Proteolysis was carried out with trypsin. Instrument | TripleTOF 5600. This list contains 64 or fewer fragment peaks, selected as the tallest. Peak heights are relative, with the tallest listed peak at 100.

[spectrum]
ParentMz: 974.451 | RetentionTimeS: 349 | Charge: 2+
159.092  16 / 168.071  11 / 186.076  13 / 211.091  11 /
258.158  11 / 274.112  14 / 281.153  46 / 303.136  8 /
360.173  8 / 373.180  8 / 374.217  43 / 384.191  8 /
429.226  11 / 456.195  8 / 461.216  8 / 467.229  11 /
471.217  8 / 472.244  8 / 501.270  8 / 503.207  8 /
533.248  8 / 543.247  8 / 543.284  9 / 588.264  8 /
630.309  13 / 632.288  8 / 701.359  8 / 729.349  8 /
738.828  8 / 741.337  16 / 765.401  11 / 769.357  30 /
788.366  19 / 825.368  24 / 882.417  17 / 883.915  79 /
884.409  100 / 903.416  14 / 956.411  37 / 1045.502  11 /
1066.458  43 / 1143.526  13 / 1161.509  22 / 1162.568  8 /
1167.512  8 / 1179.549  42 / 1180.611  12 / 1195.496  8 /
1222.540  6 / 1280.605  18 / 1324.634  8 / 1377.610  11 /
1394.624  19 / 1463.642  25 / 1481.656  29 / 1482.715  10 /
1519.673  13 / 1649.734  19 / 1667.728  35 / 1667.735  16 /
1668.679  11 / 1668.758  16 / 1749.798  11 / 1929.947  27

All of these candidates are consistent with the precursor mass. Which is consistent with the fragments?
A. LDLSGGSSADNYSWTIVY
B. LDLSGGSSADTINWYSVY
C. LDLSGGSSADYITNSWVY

Option C.

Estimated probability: 0.99
Assigned peaks: {"Imm-W": 159.092, "y2": 281.153, "b4": 429.226, "y3": 467.229, "b6": 543.284, "b7": 630.309, "y6": 769.357, "b9": 788.366, "b10": 903.416, "y8": 1045.502, "b11": 1066.458, "b12": 1179.549, "b13": 1280.605, "b14-NH3": 1377.610, "b14": 1394.624, "b15-H2O": 1463.642, "b15": 1481.656, "y14": 1519.673, "b16-H2O": 1649.734, "b16": 1667.735, "b17-NH3": 1749.798}